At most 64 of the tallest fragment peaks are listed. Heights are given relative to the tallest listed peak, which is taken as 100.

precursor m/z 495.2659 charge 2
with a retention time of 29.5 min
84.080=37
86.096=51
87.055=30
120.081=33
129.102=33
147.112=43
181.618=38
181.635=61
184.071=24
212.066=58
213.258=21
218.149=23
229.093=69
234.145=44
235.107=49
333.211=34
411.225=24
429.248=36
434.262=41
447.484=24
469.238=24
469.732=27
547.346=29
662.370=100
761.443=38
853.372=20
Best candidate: NNVDLTVSK
Probability: 0.99
Error: -1.7 ppm | Bonds covered: 7 of 8 | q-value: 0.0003 | Observed mass: 988.517 Da
Peak identities:
84.080=37 (imm(K-NH3))
86.096=51 (imm(L/I))
87.055=30 (a1)
120.081=33 (unknown)
129.102=33 (y1-H2O)
147.112=43 (y1)
181.618=38 (unknown)
181.635=61 (unknown)
184.071=24 (unknown)
212.066=58 (b2-NH3)
213.258=21 (unknown)
218.149=23 (unknown)
229.093=69 (b2)
234.145=44 (y2)
235.107=49 (unknown)
333.211=34 (y3)
411.225=24 (unknown)
429.248=36 (y8-H2O 2+)
434.262=41 (y4)
447.484=24 (unknown)
469.238=24 (unknown)
469.732=27 (unknown)
547.346=29 (y5)
662.370=100 (y6)
761.443=38 (y7)
853.372=20 (unknown)

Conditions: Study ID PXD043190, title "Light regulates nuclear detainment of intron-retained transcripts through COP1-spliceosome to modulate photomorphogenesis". The biological source of the sample is Arabidopsis thaliana. Conditions of this sample: genotype: DCS2 overexpression (YFP tag); treatment: immunoprecipitation bait DCS2 (YFP tag). The digest was prepared with trypsin. Data were collected with HCD fragmentation on Orbitrap Fusion.